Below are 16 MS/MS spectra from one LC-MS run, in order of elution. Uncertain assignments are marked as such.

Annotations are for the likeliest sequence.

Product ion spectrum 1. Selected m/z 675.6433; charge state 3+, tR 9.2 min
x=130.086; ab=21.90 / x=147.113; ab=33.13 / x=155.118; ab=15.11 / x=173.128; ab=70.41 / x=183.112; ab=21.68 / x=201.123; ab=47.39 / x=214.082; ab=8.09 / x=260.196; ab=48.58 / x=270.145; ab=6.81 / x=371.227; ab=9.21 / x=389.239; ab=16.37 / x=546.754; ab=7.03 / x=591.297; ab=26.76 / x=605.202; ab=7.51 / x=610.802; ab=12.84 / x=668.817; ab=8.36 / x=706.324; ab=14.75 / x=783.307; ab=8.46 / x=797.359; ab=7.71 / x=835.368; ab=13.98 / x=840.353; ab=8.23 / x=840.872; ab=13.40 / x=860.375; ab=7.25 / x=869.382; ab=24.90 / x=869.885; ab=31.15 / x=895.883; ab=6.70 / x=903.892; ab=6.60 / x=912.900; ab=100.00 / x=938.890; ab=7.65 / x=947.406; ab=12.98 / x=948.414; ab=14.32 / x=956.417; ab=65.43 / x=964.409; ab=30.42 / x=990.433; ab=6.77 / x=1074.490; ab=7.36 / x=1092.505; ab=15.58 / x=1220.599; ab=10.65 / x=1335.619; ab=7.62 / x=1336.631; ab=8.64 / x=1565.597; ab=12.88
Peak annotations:
130.09: y1-17
147.11: y1
173.13: a2
183.11: b2-18
201.12: b2
260.20: y2
270.15: b3-18
371.23: y3-18
389.24: y3
546.75: y9^2
591.30: y5
610.80: y10^2
706.32: y6
797.36: y13^2
835.37: y7
840.87: y14^2
860.38: y15-18^2
869.38: y15^2
869.89: y15^2 13C
903.89: y16-18^2
912.90: y16^2
947.41: y17-18^2
956.42: y17^2
964.41: y8
1074.49: y9-18
1092.51: y9
1220.60: y10
1335.62: y11
1336.63: y11 13C
First choice: LSSGSEEDKKEEDSDEIK
Confidence: confident

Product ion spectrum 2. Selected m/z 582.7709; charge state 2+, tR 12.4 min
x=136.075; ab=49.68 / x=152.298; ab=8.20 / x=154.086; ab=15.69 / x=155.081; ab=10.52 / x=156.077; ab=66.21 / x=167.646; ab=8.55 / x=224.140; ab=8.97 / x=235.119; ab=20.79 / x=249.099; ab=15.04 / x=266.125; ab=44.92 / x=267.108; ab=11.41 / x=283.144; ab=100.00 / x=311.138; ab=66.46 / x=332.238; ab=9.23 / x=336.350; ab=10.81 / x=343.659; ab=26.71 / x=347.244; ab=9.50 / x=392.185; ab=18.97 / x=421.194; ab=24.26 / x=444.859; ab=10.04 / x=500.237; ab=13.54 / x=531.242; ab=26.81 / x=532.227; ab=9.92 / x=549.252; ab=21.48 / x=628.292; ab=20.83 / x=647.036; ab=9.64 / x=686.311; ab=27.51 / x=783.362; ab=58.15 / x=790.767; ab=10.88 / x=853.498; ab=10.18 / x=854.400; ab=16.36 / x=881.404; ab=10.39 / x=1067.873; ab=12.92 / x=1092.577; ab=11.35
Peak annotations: none
First choice: not identified

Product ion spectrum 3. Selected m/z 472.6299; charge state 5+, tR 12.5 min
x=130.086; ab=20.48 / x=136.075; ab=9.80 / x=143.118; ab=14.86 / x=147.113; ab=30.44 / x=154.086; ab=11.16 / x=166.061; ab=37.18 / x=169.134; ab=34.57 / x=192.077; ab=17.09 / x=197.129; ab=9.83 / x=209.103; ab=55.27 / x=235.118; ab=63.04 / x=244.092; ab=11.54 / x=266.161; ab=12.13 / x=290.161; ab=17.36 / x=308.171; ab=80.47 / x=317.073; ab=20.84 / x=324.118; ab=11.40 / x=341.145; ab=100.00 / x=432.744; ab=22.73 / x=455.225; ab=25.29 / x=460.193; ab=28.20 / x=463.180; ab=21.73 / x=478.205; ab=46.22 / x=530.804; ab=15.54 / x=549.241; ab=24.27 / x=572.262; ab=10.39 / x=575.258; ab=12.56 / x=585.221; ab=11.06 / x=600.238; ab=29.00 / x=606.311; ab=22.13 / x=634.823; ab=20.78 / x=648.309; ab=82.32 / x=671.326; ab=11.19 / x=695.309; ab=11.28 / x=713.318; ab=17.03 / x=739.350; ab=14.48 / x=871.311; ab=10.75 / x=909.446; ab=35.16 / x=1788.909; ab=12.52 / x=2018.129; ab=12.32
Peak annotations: none
First choice: unknown

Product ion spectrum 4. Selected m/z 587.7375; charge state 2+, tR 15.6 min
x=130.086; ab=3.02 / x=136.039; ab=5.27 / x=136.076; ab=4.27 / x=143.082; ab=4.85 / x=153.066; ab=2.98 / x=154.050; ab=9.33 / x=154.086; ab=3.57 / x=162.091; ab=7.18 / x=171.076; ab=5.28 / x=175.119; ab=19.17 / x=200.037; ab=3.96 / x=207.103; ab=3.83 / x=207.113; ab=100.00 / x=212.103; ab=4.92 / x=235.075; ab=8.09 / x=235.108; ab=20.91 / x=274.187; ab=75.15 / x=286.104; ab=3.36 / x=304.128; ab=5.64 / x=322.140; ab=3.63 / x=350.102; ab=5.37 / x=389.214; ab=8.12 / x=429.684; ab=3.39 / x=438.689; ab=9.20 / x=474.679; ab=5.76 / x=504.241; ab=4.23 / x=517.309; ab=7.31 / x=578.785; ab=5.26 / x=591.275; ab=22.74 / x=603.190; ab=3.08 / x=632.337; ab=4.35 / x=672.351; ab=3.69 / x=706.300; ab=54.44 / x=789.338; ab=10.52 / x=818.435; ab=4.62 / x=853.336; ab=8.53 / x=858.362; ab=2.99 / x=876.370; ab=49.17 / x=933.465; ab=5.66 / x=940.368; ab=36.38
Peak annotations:
175.12: y1
207.11: a2
235.08: int SM[Oxidation]
235.11: b2
274.19: y2
304.13: b3-18
322.14: b3
350.10: int SM[Oxidation]D
389.21: y3
504.24: y4
591.28: y5
706.30: y6
789.34: y7-64
853.34: y7
876.37: y8-64
940.37: y8
First choice: SFSM[Oxidation]DSDDVR
Confidence: confident

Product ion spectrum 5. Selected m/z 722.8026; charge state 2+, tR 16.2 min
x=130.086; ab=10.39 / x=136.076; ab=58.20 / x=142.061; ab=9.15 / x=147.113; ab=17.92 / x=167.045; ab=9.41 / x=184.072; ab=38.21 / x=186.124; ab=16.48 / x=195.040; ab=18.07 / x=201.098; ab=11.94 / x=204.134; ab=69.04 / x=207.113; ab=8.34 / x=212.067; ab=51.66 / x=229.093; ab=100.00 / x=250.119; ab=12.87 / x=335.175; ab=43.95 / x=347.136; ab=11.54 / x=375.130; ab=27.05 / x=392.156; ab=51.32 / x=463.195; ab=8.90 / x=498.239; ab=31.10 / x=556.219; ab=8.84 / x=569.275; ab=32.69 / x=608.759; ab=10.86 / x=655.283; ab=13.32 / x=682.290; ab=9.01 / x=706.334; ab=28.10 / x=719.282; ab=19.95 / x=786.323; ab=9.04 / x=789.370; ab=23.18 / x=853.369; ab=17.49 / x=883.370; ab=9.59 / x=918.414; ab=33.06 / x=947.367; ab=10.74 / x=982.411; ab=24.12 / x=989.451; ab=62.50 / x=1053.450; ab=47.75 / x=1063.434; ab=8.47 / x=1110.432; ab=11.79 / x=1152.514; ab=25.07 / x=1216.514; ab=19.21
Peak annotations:
130.09: y1-17
136.08: imm Y
147.11: y1
186.12: y2-18
201.10: a2
204.13: y2
212.07: b2-17
229.09: b2
335.18: y3
375.13: b3-17
392.16: b3
463.20: b4
498.24: y4
569.28: y5
608.76: y10^2
706.33: y6
789.37: y7-64
853.37: y7
883.37: b8-64
918.41: y8-64
947.37: b8
982.41: y8
989.45: y9-64
1053.45: y9
1110.43: b9
1152.51: y10-64
1216.51: y10
First choice: NNYAEM[Oxidation]HAYMGK
Confidence: confident

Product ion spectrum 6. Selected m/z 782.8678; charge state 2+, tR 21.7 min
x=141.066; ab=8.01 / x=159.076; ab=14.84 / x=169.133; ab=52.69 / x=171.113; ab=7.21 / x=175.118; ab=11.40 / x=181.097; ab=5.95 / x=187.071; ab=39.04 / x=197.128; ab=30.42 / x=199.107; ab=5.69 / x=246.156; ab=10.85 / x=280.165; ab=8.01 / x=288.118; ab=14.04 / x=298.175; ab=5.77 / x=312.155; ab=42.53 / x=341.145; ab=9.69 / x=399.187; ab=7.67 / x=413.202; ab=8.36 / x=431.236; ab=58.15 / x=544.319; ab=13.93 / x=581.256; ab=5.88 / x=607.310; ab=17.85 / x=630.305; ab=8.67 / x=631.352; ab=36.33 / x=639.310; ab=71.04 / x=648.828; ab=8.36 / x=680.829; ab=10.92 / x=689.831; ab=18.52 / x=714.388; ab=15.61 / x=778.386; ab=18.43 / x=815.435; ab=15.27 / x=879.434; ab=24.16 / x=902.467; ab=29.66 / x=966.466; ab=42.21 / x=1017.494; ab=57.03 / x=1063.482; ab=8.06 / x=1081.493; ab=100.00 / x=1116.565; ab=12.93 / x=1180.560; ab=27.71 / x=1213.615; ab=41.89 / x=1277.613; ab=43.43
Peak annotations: none
First choice: none found

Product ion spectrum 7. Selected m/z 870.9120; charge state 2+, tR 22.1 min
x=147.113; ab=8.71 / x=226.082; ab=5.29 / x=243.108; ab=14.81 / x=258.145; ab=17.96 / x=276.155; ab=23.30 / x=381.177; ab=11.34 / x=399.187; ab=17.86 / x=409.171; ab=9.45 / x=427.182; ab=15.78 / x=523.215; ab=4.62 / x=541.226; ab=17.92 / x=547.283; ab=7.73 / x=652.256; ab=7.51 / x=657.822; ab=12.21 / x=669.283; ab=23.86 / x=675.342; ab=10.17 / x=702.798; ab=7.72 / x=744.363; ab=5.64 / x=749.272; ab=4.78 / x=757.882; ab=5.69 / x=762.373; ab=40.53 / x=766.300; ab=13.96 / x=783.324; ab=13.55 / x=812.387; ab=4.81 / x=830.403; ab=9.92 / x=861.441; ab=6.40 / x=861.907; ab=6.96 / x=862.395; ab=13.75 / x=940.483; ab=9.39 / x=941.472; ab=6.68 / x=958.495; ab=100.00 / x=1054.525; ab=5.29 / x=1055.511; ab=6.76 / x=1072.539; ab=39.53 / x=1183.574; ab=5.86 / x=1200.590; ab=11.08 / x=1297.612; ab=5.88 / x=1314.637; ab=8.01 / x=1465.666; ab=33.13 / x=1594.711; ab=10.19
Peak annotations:
147.11: y1
243.11: int NQ
258.15: y2-18
276.16: y2
399.19: a4
409.17: b4-18
427.18: b4
523.22: b5-18
541.23: b5
547.28: y4
652.26: b6-17
657.82: y11^2
669.28: b6
675.34: y5
744.36: y6-18
757.88: y13^2
762.37: y6
766.30: b7-17
783.32: b7
861.44: y7
861.91: precursor-18^2
862.40: precursor-17^2
940.48: y8-18
941.47: y8-17
958.50: y8
1054.53: y9-18
1055.51: y9-17
1072.54: y9
1183.57: y10-17
1200.59: y10
1297.61: y11-17
1314.64: y11
1465.67: b13
1594.71: b14
First choice: [Gln->pyro-Glu]-QDSLNQNPVSQRDEK
Confidence: confident

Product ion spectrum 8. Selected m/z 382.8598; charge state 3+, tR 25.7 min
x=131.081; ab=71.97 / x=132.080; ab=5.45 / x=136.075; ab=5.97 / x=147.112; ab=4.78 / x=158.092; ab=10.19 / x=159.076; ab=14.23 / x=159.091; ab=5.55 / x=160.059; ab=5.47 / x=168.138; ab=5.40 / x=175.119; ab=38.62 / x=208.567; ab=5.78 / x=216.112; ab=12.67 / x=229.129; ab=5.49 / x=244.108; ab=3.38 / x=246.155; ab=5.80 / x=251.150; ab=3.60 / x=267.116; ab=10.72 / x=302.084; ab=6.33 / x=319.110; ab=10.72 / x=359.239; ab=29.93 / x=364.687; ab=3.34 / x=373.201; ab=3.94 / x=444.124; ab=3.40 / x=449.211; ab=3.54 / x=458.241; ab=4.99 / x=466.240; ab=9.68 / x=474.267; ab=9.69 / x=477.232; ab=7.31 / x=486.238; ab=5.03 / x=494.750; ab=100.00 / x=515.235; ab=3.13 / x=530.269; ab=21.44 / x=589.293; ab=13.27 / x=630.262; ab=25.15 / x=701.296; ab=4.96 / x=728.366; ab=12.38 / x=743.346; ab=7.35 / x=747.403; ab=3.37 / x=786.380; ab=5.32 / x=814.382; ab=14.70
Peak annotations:
131.08: a2
158.09: y1-17
159.08: b2
159.09: imm W
175.12: y1
216.11: int GW-28
229.13: y2-17
244.11: int GW
246.16: y2
359.24: y3
364.69: y6-17^2
373.20: y6^2
466.24: y7^2
474.27: y4
486.24: y8-17^2
494.75: y8^2
515.24: int GWRD
530.27: y9^2
589.29: y5
728.37: y6-17
First choice: SAGWRDDLAR
Confidence: confident

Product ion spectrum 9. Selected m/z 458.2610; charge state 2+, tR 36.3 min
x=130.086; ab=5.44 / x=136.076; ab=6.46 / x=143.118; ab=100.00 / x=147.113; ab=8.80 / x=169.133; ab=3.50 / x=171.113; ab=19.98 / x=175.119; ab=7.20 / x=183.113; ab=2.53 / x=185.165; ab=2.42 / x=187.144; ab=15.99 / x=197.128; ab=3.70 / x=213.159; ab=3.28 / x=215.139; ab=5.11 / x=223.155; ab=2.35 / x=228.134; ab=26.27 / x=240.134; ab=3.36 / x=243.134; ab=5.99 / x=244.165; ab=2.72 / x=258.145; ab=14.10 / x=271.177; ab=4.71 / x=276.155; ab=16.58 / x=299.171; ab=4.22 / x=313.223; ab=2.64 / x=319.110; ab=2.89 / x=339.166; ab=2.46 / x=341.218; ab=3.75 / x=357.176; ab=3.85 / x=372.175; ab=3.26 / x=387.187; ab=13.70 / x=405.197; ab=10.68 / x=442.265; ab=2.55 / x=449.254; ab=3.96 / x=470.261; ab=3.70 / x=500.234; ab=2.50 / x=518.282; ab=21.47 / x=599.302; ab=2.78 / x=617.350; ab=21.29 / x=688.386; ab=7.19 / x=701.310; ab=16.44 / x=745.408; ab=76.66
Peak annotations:
130.09: y1-17
143.12: a2
147.11: y1
171.11: b2
185.17: int VL-28
213.16: int VL
215.14: int LE-28
228.13: b3
243.13: int LE
258.15: y2-18
271.18: a4
276.16: y2
299.17: b4
341.22: int LGAV
372.18: int LEE
387.19: y3-18
405.20: y3
449.25: precursor-18^2
518.28: y4
617.35: y5
688.39: y6
745.41: y7
First choice: GLGAVLEEK
Confidence: confident

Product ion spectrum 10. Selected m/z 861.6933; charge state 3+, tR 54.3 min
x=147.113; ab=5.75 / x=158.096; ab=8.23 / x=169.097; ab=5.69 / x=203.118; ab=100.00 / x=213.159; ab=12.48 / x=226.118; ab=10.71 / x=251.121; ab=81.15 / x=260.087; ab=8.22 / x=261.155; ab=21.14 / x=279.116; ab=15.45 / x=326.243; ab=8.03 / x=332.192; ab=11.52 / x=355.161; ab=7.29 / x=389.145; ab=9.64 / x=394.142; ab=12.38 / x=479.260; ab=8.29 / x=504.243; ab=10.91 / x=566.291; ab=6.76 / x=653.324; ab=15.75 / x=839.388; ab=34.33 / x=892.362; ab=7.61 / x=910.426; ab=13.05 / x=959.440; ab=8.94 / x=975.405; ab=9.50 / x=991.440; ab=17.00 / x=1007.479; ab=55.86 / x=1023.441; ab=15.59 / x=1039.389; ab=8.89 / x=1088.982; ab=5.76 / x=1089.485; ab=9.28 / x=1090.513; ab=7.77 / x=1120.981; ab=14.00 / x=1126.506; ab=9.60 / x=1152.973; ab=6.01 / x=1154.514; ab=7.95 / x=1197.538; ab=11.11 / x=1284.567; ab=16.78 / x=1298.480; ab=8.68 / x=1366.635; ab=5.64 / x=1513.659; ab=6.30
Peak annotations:
147.11: y1
169.10: int PA
226.12: int PAG
251.12: a2
260.09: int DGS
261.16: y2
279.12: b2
332.19: y3
355.16: int PAGE
394.14: b3
479.26: y4
504.24: y10^2
566.29: y5
653.32: y6
839.39: y8
910.43: y9
991.44: y18-64^2
1007.48: y10
1023.44: y18^2
1090.51: y11-64
1120.98: y21-64^2
1152.97: y21^2
1154.51: y11
1513.66: y14-64
First choice: FMDGSPYAHM[Oxidation]FEM[Oxidation]PAGESSFANK
Confidence: confident

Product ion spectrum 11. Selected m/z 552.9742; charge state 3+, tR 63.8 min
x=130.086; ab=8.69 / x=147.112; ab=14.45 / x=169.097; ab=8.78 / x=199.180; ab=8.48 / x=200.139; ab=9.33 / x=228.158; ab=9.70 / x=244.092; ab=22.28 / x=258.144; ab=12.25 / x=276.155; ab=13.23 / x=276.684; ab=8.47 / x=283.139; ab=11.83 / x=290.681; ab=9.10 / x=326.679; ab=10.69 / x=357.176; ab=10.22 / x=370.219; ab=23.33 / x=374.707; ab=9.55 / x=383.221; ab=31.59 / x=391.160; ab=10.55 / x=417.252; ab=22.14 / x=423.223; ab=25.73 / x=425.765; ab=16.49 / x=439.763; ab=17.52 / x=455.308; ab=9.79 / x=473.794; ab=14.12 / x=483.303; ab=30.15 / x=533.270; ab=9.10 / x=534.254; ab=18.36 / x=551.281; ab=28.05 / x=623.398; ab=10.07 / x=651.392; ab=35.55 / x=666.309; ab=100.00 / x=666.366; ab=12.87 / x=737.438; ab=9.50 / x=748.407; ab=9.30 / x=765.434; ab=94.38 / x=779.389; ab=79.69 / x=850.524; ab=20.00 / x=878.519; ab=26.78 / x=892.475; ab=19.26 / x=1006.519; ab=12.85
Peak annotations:
130.09: y1-17
147.11: y1
169.10: int PA
244.09: int DQ
258.14: y2-18
276.16: y2
283.14: int PAN
290.68: b5^2
357.18: int LDQ
370.22: b3
374.71: b7-17^2
383.22: b7^2
391.16: int DQF
423.22: y3
439.76: b8^2
455.31: a4
483.30: b4
533.27: y4-18
534.25: y4-17
551.28: y4
623.40: a6
651.39: b6
666.31: y5
737.44: a7
748.41: b7-17
765.43: b7
779.39: y6
850.52: a8
878.52: b8
892.48: y7
1006.52: y8
First choice: VNRIPANLLDQFEK
Confidence: confident

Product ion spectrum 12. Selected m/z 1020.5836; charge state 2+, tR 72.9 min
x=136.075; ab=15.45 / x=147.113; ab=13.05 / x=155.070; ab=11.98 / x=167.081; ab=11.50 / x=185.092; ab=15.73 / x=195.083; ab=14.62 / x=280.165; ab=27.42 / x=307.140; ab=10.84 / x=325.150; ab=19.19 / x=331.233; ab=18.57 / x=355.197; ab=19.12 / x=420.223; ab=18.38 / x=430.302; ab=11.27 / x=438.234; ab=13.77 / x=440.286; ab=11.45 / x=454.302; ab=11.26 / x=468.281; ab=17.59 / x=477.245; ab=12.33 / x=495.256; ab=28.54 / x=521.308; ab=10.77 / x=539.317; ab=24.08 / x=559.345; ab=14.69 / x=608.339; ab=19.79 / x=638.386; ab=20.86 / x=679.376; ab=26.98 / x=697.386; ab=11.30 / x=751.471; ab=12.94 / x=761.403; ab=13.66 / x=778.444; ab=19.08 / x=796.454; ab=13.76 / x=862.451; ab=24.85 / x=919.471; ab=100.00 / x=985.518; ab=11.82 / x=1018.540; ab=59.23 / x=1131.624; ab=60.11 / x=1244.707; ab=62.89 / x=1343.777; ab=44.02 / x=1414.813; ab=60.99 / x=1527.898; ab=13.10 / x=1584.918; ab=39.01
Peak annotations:
147.11: y1
167.08: int PS-18
185.09: int PS
325.15: b4-18
331.23: y3
355.20: int PSIG
430.30: y4
438.23: b5-18
468.28: int PSIGI
495.26: b6-18
539.32: int PSIGIA
559.35: y5
608.34: b7-18
679.38: b8-18
697.39: b8
761.40: y7
778.44: b9-18
796.45: b9
862.45: y8
919.47: y9
1018.54: y10
1131.62: y11
1244.71: y12
1343.78: y13
1414.81: y14
1527.90: y15
1584.92: y16
First choice: SAPSIGIAVILVGTSDEVAIK
Confidence: confident

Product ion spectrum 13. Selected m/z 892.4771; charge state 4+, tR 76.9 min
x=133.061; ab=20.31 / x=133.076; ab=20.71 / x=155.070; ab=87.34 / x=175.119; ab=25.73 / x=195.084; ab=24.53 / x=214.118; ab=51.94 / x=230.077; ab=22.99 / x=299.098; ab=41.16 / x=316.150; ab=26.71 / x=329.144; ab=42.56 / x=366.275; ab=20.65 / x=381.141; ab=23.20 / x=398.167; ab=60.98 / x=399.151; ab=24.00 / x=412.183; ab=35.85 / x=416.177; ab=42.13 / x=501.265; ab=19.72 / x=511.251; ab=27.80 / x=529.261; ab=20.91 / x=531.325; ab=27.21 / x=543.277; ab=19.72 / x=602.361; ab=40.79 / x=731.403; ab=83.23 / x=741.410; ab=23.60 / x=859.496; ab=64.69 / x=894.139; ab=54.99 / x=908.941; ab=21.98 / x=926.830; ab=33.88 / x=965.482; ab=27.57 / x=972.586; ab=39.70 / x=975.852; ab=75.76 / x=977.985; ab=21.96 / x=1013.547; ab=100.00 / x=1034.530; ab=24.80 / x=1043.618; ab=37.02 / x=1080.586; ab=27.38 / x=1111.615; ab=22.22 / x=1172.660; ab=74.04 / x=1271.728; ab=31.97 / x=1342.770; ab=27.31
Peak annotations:
175.12: y1
214.12: b2
230.08: int ND
316.15: int DSI
329.14: b3
398.17: b4-18
399.15: b4-17
416.18: b4
501.27: a5
511.25: b5-18
529.26: b5
531.33: y5
602.36: y6
731.40: y7
741.41: y21^3
859.50: y8
926.83: y26^3
972.59: y9
975.85: y27^3
1013.55: y28^3
1043.62: y10
1111.62: y21^2
1172.66: y11
1271.73: y12
1342.77: y13
First choice: VNDSILFVNEVDVREVTHSAAVEALKEAGSIVR
Confidence: confident

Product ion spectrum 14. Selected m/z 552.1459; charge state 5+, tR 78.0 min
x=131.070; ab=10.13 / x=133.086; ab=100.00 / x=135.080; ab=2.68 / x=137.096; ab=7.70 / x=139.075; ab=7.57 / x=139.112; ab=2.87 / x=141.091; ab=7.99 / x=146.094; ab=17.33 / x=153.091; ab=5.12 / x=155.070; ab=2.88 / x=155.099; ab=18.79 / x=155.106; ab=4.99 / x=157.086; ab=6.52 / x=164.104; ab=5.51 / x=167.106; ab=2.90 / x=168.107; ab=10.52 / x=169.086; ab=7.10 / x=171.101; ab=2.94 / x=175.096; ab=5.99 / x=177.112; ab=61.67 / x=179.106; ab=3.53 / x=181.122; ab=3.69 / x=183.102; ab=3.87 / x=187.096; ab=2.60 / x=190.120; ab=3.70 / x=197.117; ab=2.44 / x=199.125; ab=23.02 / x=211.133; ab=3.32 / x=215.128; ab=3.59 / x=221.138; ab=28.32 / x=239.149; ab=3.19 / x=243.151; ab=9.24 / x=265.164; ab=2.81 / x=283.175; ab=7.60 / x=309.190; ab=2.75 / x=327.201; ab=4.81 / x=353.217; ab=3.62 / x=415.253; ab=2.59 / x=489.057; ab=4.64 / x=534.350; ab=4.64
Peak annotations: none
First choice: no reliable match

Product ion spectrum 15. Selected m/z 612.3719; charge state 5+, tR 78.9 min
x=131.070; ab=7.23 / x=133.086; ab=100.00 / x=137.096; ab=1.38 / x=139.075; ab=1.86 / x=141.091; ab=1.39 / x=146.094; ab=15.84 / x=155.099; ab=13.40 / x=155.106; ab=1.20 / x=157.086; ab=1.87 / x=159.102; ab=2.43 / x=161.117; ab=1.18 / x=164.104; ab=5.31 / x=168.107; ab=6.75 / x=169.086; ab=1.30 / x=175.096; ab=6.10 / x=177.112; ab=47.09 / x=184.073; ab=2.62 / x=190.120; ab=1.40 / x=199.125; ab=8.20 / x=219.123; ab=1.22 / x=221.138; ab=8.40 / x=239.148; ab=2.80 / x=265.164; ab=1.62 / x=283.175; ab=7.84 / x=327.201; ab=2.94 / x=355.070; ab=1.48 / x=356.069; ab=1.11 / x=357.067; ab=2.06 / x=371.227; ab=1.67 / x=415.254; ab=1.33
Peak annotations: none
First choice: unassigned

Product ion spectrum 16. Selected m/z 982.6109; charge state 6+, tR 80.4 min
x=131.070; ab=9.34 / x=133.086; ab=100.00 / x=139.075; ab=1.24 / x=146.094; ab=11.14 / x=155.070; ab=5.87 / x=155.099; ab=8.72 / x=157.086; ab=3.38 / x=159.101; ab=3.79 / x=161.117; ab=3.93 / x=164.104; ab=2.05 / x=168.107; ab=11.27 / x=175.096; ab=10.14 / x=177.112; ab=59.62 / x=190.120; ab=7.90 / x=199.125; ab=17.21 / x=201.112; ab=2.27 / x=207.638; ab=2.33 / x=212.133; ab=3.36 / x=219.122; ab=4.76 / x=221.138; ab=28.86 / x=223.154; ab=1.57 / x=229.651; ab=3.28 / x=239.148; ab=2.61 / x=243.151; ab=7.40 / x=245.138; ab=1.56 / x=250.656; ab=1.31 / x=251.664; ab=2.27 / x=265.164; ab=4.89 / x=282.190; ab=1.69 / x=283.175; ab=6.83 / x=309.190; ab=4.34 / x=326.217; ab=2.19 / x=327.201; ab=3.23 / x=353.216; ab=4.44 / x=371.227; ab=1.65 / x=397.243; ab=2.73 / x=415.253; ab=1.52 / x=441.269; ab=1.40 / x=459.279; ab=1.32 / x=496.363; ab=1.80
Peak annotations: none
First choice: no confident match

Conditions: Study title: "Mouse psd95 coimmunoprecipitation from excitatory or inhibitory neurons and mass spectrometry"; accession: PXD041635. Species of origin: Mus musculus. Sample details: genotype: PSD95-GFP knock-in, Cre in vGAT inhibitory neurons; neuron type: inhibitory; extract: GFP nanobody pull-down of PSD95 complexes. The protease here was trypsin. Acquired on LTQ with HCD.